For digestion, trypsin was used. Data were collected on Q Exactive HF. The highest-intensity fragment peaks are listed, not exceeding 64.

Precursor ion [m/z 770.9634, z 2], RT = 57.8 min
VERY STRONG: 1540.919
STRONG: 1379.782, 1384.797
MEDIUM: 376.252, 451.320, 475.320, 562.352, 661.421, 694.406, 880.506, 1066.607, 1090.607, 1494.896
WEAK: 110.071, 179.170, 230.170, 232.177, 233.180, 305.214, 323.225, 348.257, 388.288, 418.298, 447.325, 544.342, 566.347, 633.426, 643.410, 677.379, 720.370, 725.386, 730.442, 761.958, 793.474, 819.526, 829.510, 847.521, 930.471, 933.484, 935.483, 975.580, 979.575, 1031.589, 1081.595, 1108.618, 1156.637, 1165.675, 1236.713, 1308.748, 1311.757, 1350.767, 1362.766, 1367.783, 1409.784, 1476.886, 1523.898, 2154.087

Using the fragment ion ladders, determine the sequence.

The precursor at m/z 770.9634, charge 2+, has a neutral mass of 1539.912 Da.

y ladder as read from the C-terminus, with water plus a proton (19.018) as the base:
y1 451.320: +432.302 = K(+304.21)
y2 566.347: +115.027 = D
y3 694.406: +128.059 = Q
y4 793.474: +99.068 = V
y5 880.506: +87.032 = S
y6 979.575: +99.069 = V
y7 1066.607: +87.032 = S
y8 1165.675: +99.068 = V
MH+ - last y ion: 375.24 = A with the terminal +304.21

Reading the b ions from the N-terminus, with a proton (1.007) as the start:
b1 376.252: +375.245 = A with the terminal +304.21
b2 475.320: +99.068 = V
b3 562.352: +87.032 = S
b4 661.421: +99.069 = V
b6 847.521: +186.100 = a gap that could be S + V
b7 975.580: +128.059 = Q
b8 1090.607: +115.027 = D
Gap from the last b ion to MH+ - H2O: 432.30 = K(+304.21)

Answer: the peptide is [+304.2071]-AVSVSVQDK[+304.2071], with calculated mass 1539.912 Da.

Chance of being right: 99%
Annotation: 305.214: whole tag, 348.257: a(1), 376.252: b(1), 447.325: a(2), 451.320: y(1), 475.320: b(2), 544.342: b(3)-H2O, 562.352: b(3), 566.347: y(2), 633.426: a(4), 643.410: b(4)-H2O, 661.421: b(4), 677.379: y(3)-NH3, 694.406: y(3), 730.442: b(5)-H2O, 761.958: prec-H2O^2, 793.474: y(4), 819.526: a(6), 829.510: b(6)-H2O, 847.521: b(6), 880.506: y(5), 975.580: b(7), 979.575: y(6), 1066.607: y(7), 1090.607: b(8), 1165.675: y(8), 1540.919: prec